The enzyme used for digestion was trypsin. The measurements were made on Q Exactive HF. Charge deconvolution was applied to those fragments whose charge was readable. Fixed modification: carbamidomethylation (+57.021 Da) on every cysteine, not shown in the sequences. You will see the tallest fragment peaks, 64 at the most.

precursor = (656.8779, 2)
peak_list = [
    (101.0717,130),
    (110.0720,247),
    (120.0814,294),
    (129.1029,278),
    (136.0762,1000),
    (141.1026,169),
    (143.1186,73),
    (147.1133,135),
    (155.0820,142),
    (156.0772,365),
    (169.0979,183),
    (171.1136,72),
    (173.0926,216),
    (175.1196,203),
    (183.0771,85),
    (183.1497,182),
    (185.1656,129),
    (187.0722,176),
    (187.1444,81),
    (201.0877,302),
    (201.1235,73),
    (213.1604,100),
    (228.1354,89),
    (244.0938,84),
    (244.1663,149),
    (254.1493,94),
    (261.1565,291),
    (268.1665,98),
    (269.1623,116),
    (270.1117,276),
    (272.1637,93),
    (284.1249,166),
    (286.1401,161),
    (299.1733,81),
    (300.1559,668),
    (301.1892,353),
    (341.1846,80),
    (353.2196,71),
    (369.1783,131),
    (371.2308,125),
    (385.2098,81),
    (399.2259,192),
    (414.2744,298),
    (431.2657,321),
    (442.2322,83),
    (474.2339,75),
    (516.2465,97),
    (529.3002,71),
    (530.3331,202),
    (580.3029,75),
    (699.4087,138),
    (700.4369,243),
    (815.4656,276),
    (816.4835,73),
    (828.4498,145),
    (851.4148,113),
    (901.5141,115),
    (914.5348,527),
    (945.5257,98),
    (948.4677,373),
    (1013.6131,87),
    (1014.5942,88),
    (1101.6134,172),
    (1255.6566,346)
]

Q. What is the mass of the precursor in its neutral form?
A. 1311.741 Da, calculated as (m/z − 1.00728) × 2.

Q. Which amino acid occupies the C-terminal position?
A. Lysine (K)

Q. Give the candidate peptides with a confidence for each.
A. ADLVVDGIVGIGGK
Probability correct: 99%
Other possibilities: nothing close

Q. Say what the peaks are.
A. y1-H2O (129.1029); y1 (147.1133); b2 (187.0722); GIG internal (228.1354); y3 (261.1565); a3 (272.1637); DGI internal (286.1401); b3 (300.1559); a4 (371.2308); VDGI internal (385.2098); b4 (399.2259); y5 (431.2657); y6 (530.3331); y8 (700.4369); y9 (815.4656); y10 (914.5348); y11 (1013.6131)

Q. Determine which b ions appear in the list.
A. b2, b3 and b4.

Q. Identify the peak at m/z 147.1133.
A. m/z 147.1133: y1, the last residue (K), charge 1+.

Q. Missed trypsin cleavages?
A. Missed cleavages: none.

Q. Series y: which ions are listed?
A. y1, y3, y5, y6, y8, y9, y10 and y11.